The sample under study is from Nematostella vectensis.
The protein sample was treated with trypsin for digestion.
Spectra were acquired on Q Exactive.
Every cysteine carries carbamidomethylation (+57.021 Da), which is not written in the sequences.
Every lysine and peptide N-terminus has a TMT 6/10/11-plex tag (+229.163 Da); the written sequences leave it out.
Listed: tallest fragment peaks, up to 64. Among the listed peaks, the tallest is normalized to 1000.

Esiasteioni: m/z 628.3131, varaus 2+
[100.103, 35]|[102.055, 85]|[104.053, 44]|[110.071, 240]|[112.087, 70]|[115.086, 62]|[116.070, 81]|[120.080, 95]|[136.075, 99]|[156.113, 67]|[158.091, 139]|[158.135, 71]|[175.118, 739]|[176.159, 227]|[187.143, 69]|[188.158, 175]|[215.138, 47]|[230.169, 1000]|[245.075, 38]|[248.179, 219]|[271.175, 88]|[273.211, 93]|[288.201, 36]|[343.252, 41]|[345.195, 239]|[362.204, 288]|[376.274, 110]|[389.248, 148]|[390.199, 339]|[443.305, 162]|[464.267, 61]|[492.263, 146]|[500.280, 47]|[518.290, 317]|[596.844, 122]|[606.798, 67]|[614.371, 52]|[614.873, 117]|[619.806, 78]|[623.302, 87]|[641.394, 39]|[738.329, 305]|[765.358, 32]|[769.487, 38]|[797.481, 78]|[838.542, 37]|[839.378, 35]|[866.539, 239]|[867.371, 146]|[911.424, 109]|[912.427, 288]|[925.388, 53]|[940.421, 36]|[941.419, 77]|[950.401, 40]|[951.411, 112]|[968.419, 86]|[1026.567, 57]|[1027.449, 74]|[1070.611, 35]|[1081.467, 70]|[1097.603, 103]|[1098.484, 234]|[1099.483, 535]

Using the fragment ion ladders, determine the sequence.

The neutral mass is 1254.612 Da for the 2+ precursor at m/z 628.3131.

Take water plus a proton (19.018) as the start and read the y series from the C-terminus:
y1 175.118: +156.100 = R
y2 288.201: +113.083 = L/I
y3 389.248: +101.047 = T
y4 518.290: +129.042 = E
y(n) 911.424: +393.134 = unidentified residues
What is left from the last y ion to MH+: 344.19 = D with the terminal +229.16

Reading from the N-terminal end, the b series starts at a proton (1.007):
b1 345.195: +344.188 = D with the terminal +229.16
b2 492.263: +147.068 = F
b3 623.302: +131.039 = M
b4 738.329: +115.027 = D
b5 867.371: +129.042 = E
b6 968.419: +101.048 = T
Last b ion to whole peptide (MH+, less water): 269.19 = a mass that would fit L/I + R

The matched sequence, DFMDETIR, has a theoretical mass of 1254.612 Da. Telling L from I takes more than these masses.

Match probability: 99%
Marked peaks: 175.118 -> y1, 288.201 -> y2, 389.248 -> y3, 518.290 -> y4, 911.424 -> y7, 345.195 -> b1, 492.263 -> b2, 623.302 -> b3, 738.329 -> b4, 867.371 -> b5, 968.419 -> b6, 158.091 -> y1-NH3, 271.175 -> y2-NH3, 500.280 -> y4-H2O, 950.401 -> b6-H2O, 464.267 -> a2, 839.378 -> a5, 940.421 -> a6, 102.055 -> imm(E), 104.053 -> imm(M), 112.087 -> imm(R-NH3), 120.080 -> imm(F), 230.169 -> intact tag